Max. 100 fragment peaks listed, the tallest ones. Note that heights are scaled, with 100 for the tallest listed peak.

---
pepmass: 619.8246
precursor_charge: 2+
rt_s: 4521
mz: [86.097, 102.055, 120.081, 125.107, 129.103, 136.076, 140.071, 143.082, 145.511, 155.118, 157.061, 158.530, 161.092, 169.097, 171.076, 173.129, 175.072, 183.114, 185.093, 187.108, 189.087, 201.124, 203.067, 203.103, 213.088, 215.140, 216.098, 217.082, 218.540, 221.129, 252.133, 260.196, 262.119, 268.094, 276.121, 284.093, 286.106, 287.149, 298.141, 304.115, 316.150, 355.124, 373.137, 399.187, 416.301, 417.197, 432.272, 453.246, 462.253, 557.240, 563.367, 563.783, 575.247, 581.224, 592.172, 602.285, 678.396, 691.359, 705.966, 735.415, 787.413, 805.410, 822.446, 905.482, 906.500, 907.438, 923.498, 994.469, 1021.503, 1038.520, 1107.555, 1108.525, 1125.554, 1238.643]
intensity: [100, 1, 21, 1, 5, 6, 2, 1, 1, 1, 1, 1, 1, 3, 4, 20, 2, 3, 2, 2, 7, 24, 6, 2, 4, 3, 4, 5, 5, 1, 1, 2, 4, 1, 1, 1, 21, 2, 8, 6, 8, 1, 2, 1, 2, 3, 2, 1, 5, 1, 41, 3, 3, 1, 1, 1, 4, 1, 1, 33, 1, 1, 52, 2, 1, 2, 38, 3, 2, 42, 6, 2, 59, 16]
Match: ISDTSGDFRKL
Match confidence: 0.99
Mods: none
Elemental formula: C53H87N15O19
Precursor mass error: +3.5 ppm
Share of listed intensity explained: 84%
Cleavages seen: 10 of 10
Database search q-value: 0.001
Neutral mass: 1237.635 Da
Peak labels:
86.097 imm(L/I)
1125.554 y10+
822.446 y7+
1038.520 y9+
563.367 y4+
923.498 y8+
735.415 y6+
201.124 b2+
120.081 imm(F)
173.129 a2+
1238.643 p+
298.141 b3-H2O+
316.150 b3+
189.087 TS internal
304.115 SDT internal
1107.555 b10+
203.067 SD internal
462.253 y8++
217.082 DT internal
678.396 y5+
171.076 TS-H2O internal
183.114 b2-H2O+
417.197 b4+
1021.503 y9-NH3+
260.196 y2+
432.272 FRK internal
416.301 y3+
1108.525 y10-NH3+
175.072 SD-CO internal
905.482 y8-H2O+
399.187 b4-H2O+
161.092 TS-CO internal
805.410 y7-NH3+
453.246 y8-H2O++

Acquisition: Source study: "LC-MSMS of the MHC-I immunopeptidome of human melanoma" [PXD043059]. The sample was taken from Homo sapiens. The sample: extract: MHC class I immunoprecipitated peptides. There was no protease digestion in this experiment. These spectra were measured on orbitrap.